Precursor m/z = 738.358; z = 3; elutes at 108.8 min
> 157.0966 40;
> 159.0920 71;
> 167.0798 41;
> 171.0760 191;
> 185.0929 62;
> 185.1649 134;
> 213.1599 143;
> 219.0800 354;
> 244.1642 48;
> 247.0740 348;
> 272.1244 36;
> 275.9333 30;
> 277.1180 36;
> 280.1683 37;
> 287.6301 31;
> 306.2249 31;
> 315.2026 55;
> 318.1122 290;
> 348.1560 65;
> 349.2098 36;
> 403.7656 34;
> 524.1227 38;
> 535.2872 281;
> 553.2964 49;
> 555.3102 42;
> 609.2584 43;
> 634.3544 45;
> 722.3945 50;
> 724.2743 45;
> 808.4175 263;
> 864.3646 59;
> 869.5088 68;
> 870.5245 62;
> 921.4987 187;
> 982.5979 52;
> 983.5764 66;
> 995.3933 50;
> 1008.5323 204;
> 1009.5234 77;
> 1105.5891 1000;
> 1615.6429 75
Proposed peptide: DMAMGAFEAALPSLSSVWTTK
P(correct): 99%
Molecular formula: C98H153N23O31S2; Calculated monoisotopic mass: 2212.0544 Da; Bonds covered: 11 of 20; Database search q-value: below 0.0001; Protein: Filamentation protein (SMACR_00146, A0A8S8ZG80); Neutral mass: 2212.052 Da; Residues whose order the peaks leave open: D1-M2, M4-F7, E8-A10, T19-K21
Peak identities:
mz,ion
157.0966,int PS-CO
159.0920,W immonium
167.0798,int PS-H2O
185.0929,int PS
219.0800,a2
247.0740,b2
272.1244,int EAA
277.1180,int FE
318.1122,b3
348.1560,int AFE
349.2098,y3
535.2872,y4
553.2964,y10 2+
634.3544,y5
724.2743,b7
808.4175,y7
921.4987,y8
995.3933,b10
1008.5323,y9
1105.5891,y10

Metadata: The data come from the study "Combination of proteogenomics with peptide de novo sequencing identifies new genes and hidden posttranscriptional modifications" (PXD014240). The sample derives from Sordaria macrospora. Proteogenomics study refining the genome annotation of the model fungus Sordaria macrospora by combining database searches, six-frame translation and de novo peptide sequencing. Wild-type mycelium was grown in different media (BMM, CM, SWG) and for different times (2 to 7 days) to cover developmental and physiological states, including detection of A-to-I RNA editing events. Recorded for this sample: strain: R19027 (wild type); genotype: wild type; genome: PRJNA391581; material: mycelium; time: 7 days; medium: BMM liquid medium; method: trypsin digestion, pH 8. Protein digestion was performed with trypsin.